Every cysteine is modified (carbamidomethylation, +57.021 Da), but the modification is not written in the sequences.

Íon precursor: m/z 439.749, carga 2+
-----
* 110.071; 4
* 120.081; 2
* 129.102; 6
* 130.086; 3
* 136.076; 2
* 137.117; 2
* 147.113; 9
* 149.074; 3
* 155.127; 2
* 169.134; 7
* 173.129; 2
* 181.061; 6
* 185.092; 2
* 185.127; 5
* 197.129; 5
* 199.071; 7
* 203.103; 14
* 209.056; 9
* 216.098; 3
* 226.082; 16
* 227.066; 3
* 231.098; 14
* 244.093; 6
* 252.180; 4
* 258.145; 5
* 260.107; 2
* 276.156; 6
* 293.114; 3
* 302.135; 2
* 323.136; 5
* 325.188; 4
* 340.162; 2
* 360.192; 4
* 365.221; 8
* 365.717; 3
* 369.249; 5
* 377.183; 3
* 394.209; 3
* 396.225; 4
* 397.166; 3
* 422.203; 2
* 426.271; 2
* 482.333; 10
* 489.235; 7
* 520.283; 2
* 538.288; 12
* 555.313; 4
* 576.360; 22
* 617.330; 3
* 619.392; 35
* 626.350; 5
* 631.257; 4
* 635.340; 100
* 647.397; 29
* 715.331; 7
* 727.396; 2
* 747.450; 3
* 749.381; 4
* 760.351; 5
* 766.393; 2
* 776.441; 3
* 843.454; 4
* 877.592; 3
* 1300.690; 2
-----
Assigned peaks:
* 185.127 = y1 +R[Label:13C(6)15N(4)]
* 369.249 = y3 +IA
* 482.333 = y4 +L
* 619.392 = y5 +H
* 747.450 = y6 +Q
* 260.107 = b2 +MQ
* 397.166 = b3 +H
* 365.717 = y6-NH3 2+
* 110.071 = Imm-H
Rank 1: MQHLIAR[Label:13C(6)15N(4)] (0.75); else anything else (0.25)
Neutral mass: 877.483 Da

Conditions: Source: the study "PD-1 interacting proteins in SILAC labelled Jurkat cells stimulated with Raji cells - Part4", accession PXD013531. Sample species: Homo sapiens. Proteins were subjected to digestion with trypsin. Instrument of acquisition: Orbitrap Fusion Lumos. Note that fragments of known charge are reported as if singly charged.